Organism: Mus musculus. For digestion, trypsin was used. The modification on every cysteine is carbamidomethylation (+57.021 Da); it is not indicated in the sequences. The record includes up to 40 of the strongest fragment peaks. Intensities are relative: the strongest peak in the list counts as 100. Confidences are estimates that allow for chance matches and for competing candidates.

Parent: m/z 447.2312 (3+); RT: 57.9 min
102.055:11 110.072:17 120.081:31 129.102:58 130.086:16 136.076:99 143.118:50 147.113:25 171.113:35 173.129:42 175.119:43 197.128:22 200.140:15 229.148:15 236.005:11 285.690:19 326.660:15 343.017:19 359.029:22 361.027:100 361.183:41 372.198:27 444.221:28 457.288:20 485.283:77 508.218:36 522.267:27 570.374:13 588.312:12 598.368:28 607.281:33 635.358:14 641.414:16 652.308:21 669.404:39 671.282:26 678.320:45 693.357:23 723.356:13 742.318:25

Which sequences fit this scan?
TRNLLAYM[+15.9949]GER [confident]

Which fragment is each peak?
102.055,E immonium
136.076,Y immonium
175.119,y1
361.183,y3
372.198,b3
444.221,y4-64
457.288,a4
485.283,b4
508.218,y4
570.374,a5
598.368,b5
607.281,y5-64
641.414,a6
669.404,b6
671.282,y5
678.320,y6-64
742.318,y6

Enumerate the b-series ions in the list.
b3, b4, b5 and b6.

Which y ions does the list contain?
y1, y3, y4, y5 and y6.